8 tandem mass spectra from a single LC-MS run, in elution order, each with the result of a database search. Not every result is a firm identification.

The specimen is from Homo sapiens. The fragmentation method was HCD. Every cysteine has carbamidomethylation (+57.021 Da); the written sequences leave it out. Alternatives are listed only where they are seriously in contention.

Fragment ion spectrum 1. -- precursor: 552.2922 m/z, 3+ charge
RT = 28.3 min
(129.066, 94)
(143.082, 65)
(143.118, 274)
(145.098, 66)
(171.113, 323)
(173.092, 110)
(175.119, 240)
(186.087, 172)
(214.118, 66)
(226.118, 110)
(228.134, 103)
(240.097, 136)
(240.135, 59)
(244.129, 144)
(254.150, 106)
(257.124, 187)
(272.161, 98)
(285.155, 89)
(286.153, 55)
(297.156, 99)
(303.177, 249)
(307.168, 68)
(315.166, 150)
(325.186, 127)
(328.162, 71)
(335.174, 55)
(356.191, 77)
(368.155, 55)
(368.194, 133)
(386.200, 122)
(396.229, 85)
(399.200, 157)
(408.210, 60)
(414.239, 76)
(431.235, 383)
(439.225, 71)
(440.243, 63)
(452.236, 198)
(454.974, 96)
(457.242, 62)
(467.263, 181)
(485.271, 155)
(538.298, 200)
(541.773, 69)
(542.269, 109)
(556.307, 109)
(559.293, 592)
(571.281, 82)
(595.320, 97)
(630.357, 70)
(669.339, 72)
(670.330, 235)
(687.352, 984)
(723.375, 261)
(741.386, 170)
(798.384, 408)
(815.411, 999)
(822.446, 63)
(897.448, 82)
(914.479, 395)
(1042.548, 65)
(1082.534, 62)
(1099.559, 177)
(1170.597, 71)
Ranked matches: {"VATAAAAGQVQQQQQR": 0.99}
Mass error: +0.1 ppm
Protein: Protein phosphatase 1 regulatory subunit 14C (PPP1R14C, Q8TAE6)
Assigned peaks: {"int. AG": 129.066, "int. AA": 143.082, "a2+": 143.118, "int. AT-CO": 145.098, "b2+": 171.113, "int. AT": 173.092, "y1+": 175.119, "int. GQ": 186.087, "int. AAA": 214.118, "int. ATA-H2O": 226.118, "int. QV": 228.134, "int. ATA": 244.129, "b3-H2O+": 254.150, "int. QQ": 257.124, "b3+": 272.161, "int. GQV": 285.155, "y2-NH3+": 286.153, "y2+": 303.177, "int. ATAA": 315.166, "b4-H2O+": 325.186, "int. AAGQ": 328.162, "int. QVQ": 356.191, "y6++": 408.210, "b5+": 414.239, "y3+": 431.235, "b6-H2O+": 467.263, "b6+": 485.271, "b7-H2O+": 538.298, "y9-NH3++": 541.773, "y4-NH3+": 542.269, "b7+": 556.307, "y4+": 559.293, "b8-H2O+": 595.320, "y5-NH3+": 670.330, "y5+": 687.352, "b9-H2O+": 723.375, "b9+": 741.386, "y6-NH3+": 798.384, "y6+": 815.411, "b10-H2O+": 822.446, "y7-NH3+": 897.448, "y7+": 914.479, "y9-NH3+": 1082.534, "y9+": 1099.559, "y10+": 1170.597}

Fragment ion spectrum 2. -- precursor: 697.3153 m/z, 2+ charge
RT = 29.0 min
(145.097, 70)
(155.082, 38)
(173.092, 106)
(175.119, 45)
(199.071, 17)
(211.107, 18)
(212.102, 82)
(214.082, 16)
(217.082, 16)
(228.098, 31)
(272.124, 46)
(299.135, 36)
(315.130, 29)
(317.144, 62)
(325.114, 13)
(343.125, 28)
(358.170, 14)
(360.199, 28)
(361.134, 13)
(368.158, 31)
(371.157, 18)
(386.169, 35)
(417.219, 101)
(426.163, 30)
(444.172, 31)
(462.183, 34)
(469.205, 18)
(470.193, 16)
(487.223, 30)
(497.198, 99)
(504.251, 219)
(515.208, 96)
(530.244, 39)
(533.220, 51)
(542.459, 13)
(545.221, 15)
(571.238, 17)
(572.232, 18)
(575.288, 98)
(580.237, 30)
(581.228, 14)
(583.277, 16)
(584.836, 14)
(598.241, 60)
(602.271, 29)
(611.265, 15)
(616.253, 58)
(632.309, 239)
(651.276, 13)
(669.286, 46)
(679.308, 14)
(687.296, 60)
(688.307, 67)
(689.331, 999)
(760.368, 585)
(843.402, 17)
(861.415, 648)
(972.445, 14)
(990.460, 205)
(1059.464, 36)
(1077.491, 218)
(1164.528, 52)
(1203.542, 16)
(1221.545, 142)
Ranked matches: {"ATGSSETAGGASGGGAR": 0.99}
Mass error: -4.9 ppm
Protein: Protein phosphatase 1 regulatory subunit 14C (PPP1R14C, Q8TAE6)
Assigned peaks: {"a2+": 145.097, "b2-H2O+": 155.082, "b2+": 173.092, "y1+": 175.119, "int. SE-H2O": 199.071, "b3-H2O+": 212.102, "int. SE": 217.082, "b4-H2O+": 299.135, "b4+": 317.144, "y4+": 360.199, "int. GSSE": 361.134, "b5-H2O+": 386.169, "y5+": 417.219, "y6-NH3+": 487.223, "y6+": 504.251, "b6-H2O+": 515.208, "y13-H2O++": 530.244, "b6+": 533.220, "y7+": 575.288, "y15-H2O++": 602.271, "b7-H2O+": 616.253, "y8+": 632.309, "b8-H2O+": 687.296, "precursor-H2O++": 688.307, "y9+": 689.331, "y10+": 760.368, "y11-H2O+": 843.402, "y11+": 861.415, "y12-H2O+": 972.445, "y12+": 990.460, "y13+": 1077.491, "y14+": 1164.528, "y15-H2O+": 1203.542, "y15+": 1221.545}

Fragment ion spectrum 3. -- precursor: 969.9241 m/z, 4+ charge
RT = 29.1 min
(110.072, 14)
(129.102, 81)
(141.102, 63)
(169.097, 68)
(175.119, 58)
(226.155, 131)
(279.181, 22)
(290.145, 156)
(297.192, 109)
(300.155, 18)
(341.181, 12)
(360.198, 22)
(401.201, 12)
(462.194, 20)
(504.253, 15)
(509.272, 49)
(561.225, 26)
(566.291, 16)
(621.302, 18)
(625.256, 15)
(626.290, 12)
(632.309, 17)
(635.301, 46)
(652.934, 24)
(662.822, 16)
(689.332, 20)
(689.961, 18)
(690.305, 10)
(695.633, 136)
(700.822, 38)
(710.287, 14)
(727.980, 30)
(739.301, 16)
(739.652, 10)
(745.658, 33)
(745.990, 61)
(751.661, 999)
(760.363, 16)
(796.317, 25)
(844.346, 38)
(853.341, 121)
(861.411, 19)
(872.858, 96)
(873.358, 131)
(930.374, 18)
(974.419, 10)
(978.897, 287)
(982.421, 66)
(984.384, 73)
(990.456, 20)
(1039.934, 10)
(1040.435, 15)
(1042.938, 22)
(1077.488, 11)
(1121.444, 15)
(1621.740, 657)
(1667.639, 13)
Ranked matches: {"NFSWRNECNQCKAPKPDGPGGGPGGSHMGGNYGDDR": 0.90}
Mass error: +8.7 ppm
Protein: RNA-binding protein FUS (FUS, P35637)
Assigned peaks: {"Imm-H": 110.072, "int. AP-CO": 141.102, "int. AP": 169.097, "y1+": 175.119, "int. PK": 226.155, "y2+": 290.145, "int. KAP": 297.192, "int. KPD": 341.181, "y4+": 462.194, "y10++": 561.225, "y5+": 625.256, "y21+++": 652.934, "y22+++": 695.633, "y14++": 710.287, "y23+++": 727.980, "y6+": 739.301, "y24+++": 751.661, "y7+": 796.317, "y18++": 844.346, "y8+": 853.341, "y19++": 872.858, "y19++ iso1": 873.358, "y20++": 930.374, "y21++": 978.897, "y9+": 984.384, "y22++": 1042.938, "y10+": 1121.444}

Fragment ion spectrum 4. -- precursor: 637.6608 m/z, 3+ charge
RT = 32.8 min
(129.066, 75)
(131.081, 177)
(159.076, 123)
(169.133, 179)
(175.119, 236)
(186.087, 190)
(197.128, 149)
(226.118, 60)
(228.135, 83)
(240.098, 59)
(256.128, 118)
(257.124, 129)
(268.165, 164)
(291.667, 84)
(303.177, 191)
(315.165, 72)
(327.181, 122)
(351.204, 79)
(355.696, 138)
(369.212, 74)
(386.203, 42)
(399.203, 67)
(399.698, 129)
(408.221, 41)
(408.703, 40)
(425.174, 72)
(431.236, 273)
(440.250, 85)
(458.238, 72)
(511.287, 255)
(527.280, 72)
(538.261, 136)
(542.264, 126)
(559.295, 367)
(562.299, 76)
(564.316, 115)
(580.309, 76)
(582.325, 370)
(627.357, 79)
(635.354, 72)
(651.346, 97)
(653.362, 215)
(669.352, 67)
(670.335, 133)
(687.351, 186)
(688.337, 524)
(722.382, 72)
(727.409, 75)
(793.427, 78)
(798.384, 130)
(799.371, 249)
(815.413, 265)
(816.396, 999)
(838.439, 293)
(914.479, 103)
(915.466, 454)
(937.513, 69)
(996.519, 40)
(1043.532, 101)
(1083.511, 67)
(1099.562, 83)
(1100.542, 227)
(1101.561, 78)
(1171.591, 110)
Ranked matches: {"SAPVATAAAAGQVQQ(+0.98)QQQR": 0.75, "SAPVATAAAAGQVQ(+0.98)QQQQR": 0.25}
These differ only in where the modification sits.
Protein: Protein phosphatase 1 regulatory subunit 14C (PPP1R14C, Q8TAE6)
Assigned peaks under the best match: {"int. AG": 129.066, "a2+": 131.081, "b2+": 159.076, "int. PV-CO": 169.133, "y1+": 175.119, "int. GQ": 186.087, "int. PV": 197.128, "a3+": 228.135, "b3+": 256.128, "int. QQ": 257.124, "int. APV": 268.165, "y2+": 303.177, "int. ATAA": 315.165, "int. PVAT": 369.212, "b5-H2O+": 408.221, "y6++": 408.703, "y3+": 431.236, "int. PVATA": 440.250, "y7++": 458.238, "int. PVATAA": 511.287, "b6+": 527.280, "y4-NH3+": 542.264, "y4+": 559.295, "b7-H2O+": 580.309, "b8-H2O+": 651.346, "b8+": 669.352, "y5+": 688.337, "b9-H2O+": 722.382, "b10-H2O+": 793.427, "y6-NH3+": 799.371, "y6+": 816.396, "y7+": 915.466, "b12+": 996.519, "y8+": 1043.532, "y9-NH3+": 1083.511, "y9+": 1100.542, "y10+": 1171.591}

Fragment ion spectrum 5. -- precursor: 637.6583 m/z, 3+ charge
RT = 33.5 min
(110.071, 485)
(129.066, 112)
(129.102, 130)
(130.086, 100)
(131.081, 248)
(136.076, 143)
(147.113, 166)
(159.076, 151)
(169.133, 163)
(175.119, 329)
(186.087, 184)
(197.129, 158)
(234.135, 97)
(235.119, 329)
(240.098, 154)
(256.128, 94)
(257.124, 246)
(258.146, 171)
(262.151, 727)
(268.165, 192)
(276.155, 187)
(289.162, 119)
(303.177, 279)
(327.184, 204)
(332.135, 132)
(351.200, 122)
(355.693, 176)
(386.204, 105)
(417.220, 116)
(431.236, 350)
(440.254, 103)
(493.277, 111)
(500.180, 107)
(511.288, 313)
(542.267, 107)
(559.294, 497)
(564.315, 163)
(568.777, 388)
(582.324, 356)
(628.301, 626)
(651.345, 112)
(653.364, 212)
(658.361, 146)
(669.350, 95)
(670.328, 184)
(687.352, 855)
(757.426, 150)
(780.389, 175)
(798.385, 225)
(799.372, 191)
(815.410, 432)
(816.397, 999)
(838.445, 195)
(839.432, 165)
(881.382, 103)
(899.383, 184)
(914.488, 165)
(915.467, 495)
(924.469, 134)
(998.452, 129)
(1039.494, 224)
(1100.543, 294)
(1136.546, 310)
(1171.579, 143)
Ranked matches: {"SAPVATAAAAGQVQ(+0.98)QQQQR": 0.90, "SAPVATAAAAGQ(+0.98)VQQQQQR": 0.10}
These differ only in where the modification sits.
Mass error: -3.9 ppm
Protein: Protein phosphatase 1 regulatory subunit 14C (PPP1R14C, Q8TAE6)
Assigned peaks under the best match: {"a2+": 131.081, "b2+": 159.076, "y1+": 175.119, "b3+": 256.128, "int. AGQ": 257.124, "int. APV": 268.165, "y2+": 303.177, "y3+": 431.236, "int. PVATA": 440.254, "int. PVATAA": 511.288, "y4-NH3+": 542.267, "y4+": 559.294, "b8-H2O+": 651.345, "b8+": 669.350, "y5-NH3+": 670.328, "y5+": 687.352, "y6-NH3+": 799.372, "y6+": 816.397, "y7+": 915.467, "y9+": 1100.543, "y10+": 1171.579}

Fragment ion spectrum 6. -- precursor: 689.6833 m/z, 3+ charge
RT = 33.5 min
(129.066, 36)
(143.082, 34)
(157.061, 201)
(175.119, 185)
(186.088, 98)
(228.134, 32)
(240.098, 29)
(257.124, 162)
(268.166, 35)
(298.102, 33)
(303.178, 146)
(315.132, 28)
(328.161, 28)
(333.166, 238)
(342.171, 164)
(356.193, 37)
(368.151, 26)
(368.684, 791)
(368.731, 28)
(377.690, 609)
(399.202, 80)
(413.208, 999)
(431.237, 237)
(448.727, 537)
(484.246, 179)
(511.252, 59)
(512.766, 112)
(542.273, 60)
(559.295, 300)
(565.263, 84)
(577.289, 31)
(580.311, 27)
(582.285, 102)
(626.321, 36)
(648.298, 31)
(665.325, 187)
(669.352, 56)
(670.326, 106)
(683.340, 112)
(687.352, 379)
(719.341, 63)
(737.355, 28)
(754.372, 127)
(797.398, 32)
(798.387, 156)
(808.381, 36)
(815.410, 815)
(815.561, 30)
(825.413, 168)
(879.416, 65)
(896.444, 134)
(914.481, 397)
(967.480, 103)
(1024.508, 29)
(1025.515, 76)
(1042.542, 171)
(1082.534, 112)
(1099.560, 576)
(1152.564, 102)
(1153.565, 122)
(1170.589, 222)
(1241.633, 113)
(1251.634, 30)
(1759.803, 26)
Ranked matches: {"(+42.01)-DSAPVATAAAAGQVQQQQQR": 0.90}
Mass error: +6.8 ppm
Protein: Protein phosphatase 1 regulatory subunit 14C (PPP1R14C, Q8TAE6)
Assigned peaks: {"int. AG": 129.066, "int. AA": 143.082, "y1+": 175.119, "int. GQ": 186.088, "int. QV": 228.134, "int. QQ": 257.124, "int. APV": 268.166, "b3-H2O+": 298.102, "y2+": 303.178, "int. AAGQ": 328.161, "int. QVQ": 356.193, "y3+": 431.237, "y4-NH3+": 542.273, "y4+": 559.295, "b6-H2O+": 565.263, "y10-NH3++": 577.289, "y5-NH3+": 670.326, "y5+": 687.352, "y6-NH3+": 798.387, "b9-H2O+": 808.381, "y6+": 815.410, "b10-H2O+": 879.416, "y7+": 914.481, "y8-NH3+": 1025.515, "y8+": 1042.542, "y9-NH3+": 1082.534, "y9+": 1099.560, "y10+": 1170.589, "y11+": 1241.633}

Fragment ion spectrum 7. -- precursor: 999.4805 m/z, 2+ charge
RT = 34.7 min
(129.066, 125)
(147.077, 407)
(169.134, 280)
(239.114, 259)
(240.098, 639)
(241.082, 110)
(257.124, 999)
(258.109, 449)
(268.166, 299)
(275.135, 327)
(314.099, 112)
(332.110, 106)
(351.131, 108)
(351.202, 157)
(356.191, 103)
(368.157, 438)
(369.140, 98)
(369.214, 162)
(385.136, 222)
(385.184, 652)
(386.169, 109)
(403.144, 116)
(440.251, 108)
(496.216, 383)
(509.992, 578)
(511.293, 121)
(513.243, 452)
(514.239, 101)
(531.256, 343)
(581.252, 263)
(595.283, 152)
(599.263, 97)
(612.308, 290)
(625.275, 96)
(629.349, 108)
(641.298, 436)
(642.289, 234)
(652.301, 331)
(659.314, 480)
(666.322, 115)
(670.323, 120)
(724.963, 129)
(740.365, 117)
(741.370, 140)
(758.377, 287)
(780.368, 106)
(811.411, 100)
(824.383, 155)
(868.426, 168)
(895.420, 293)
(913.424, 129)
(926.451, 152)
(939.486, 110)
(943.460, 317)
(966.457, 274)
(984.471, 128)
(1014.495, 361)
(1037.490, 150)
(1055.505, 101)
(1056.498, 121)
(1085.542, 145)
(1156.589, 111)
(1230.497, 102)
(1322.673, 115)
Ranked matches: {"EDSAPVATAAAAGQVQQQQQ": 0.99}
Mass error: +0.7 ppm
Protein: Protein phosphatase 1 regulatory subunit 14C (PPP1R14C, Q8TAE6)
Assigned peaks: {"y1-H2O+": 129.066, "y1+": 147.077, "y2-H2O+": 257.124, "y2-NH3+": 258.109, "int. APV": 268.166, "y2+": 275.135, "b3-H2O+": 314.099, "b3+": 332.110, "int. QVQ": 356.191, "int. PVAT": 369.214, "b4-H2O+": 385.136, "y3-H2O+": 385.184, "y3-NH3+": 386.169, "b4+": 403.144, "int. PVATA": 440.251, "y4-H2O+": 513.243, "y4+": 531.256, "b6-H2O+": 581.252, "b6+": 599.263, "y5-NH3+": 642.289, "b7-H2O+": 652.301, "y5+": 659.314, "y6+": 758.377, "b9-H2O+": 824.383, "b10-H2O+": 895.420, "b10+": 913.424, "y8+": 943.460, "b11-H2O+": 966.457, "b11+": 984.471, "y9+": 1014.495, "b12-H2O+": 1037.490, "b12+": 1055.505, "y10+": 1085.542, "y11+": 1156.589}

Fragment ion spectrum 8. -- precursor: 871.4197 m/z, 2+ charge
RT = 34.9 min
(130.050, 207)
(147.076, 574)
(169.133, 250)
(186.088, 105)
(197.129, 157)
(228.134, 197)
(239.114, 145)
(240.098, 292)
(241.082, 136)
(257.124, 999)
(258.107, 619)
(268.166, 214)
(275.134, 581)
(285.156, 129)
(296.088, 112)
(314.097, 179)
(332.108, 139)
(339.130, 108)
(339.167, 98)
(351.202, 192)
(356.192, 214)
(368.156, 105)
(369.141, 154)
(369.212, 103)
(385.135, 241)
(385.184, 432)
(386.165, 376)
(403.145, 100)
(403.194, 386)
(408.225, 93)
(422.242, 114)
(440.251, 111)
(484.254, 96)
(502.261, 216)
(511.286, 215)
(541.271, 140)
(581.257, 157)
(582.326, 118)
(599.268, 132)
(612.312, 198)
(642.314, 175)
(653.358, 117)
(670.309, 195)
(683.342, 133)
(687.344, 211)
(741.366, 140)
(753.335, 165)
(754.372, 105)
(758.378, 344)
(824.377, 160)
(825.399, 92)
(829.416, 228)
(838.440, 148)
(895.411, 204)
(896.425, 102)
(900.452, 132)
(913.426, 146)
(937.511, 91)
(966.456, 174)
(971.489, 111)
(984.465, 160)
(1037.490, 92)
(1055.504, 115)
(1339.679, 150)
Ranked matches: {"EDSAPVATAAAAGQVQQQ": 0.99}
Mass error: -1.7 ppm
Protein: Protein phosphatase 1 regulatory subunit 14C (PPP1R14C, Q8TAE6)
Assigned peaks: {"y1-NH3+": 130.050, "y1+": 147.076, "int. PV-CO": 169.133, "int. GQ": 186.088, "int. PV": 197.129, "int. QV": 228.134, "y2-H2O+": 257.124, "y2-NH3+": 258.107, "int. APV": 268.166, "y2+": 275.134, "int. GQV": 285.156, "b3-H2O+": 314.097, "b3+": 332.108, "int. QVQ": 356.192, "int. PVAT": 369.212, "b4-H2O+": 385.135, "y3-H2O+": 385.184, "y3-NH3+": 386.165, "b4+": 403.145, "y3+": 403.194, "int. PVATA": 440.251, "y4-H2O+": 484.254, "y4+": 502.261, "int. PVATAA": 511.286, "b6-H2O+": 581.257, "b6+": 599.268, "b7+": 670.309, "y6+": 687.344, "b8-H2O+": 753.335, "y7+": 758.378, "b9-H2O+": 824.377, "y8+": 829.416, "b10-H2O+": 895.411, "y9+": 900.452, "b10+": 913.426, "b11-H2O+": 966.456, "y10+": 971.489, "b11+": 984.465, "b12-H2O+": 1037.490, "b12+": 1055.504}